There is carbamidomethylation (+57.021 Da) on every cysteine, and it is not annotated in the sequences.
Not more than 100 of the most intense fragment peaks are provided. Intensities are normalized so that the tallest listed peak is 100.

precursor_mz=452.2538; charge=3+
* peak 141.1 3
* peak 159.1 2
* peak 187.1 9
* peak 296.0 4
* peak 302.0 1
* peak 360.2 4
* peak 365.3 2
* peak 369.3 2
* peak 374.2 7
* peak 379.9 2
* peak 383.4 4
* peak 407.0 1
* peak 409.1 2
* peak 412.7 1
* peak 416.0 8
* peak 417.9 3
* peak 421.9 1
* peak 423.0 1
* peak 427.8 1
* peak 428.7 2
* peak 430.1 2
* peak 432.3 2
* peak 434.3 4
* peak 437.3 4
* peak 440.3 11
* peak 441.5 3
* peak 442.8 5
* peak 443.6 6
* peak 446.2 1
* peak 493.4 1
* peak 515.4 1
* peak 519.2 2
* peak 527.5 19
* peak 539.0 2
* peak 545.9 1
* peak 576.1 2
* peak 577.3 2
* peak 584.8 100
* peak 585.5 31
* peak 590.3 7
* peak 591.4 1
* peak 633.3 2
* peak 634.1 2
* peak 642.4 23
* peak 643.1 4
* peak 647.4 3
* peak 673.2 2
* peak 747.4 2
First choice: ADDGR(+6)PFPQVIK(+6)
Assignment confidence: 99%
Other possibilities: none close
Chemical formula: C48[13C]12H95N17O18; Error: -3.5 ppm; Explained intensity: 54%; Bond coverage: 5 of 11; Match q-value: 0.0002; Measured neutral mass: 1353.740 Da; Residues whose order the peaks leave open: G4-R5, P6-F7, P8-K12
Interpreted peaks: y10++ 584.8; y11++ 642.4; y9++ 527.5; b2+ 187.1; y5+ 590.3; b7++ 383.4; y7++ 417.9; y5+ iso1 591.4

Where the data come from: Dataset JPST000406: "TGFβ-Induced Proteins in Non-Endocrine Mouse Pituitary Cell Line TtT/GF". Derived from Mus musculus. Sample conditions: strain: TtT/GF; material: cultured cells; silac mix: vehicle (light) and TGFβ (heavy); fraction: fraction 15. Protein cleavage by trypsin. Mass spectrometer used: LTQ Orbitrap. Fragment masses are of low resolution, good to about 0.5 m/z.